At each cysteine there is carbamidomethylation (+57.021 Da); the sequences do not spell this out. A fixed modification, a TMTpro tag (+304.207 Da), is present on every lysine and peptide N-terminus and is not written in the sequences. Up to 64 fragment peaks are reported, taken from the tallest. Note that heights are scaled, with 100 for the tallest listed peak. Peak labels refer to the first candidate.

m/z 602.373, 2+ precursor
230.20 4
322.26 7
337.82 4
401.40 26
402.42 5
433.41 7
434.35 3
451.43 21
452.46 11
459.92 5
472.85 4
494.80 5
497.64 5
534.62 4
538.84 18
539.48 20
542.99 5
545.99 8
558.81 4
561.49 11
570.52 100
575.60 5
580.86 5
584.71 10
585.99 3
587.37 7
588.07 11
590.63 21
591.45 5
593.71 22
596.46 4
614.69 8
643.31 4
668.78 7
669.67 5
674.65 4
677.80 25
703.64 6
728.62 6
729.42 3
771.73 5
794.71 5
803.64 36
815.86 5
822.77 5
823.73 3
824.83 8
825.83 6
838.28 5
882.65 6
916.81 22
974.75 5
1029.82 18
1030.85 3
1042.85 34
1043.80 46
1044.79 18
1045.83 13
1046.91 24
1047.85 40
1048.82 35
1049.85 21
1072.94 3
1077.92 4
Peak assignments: y3 +LIR (401.40); y6 +QLE (771.73); b1 +Q (433.41); b2 +Q (561.49); b3 +L (674.65); b4 +E (803.64); b5 +L (916.81); b6 +I (1029.82); parent-H2O++ (593.71); y3 isotope (402.42); b6 isotope (1030.85)
Leading candidate: QQLELIR (99%)
PTMs: only the fixed ones
Matched intensity: 20%
Backbone bonds with an ion: 6 of 6
Organism: Homo sapiens
Neutral mass: 1202.731 Da
Residues the ladder does not order: none

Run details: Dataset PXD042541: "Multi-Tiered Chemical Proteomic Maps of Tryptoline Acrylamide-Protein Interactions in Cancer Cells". The origin of the sample is Homo sapiens. The sample: strain: Ramos; material: cells. Enzyme used for proteolysis: trypsin. The fragmentation method was CID. Fragments were measured at unit resolution, so match them within 0.5 m/z.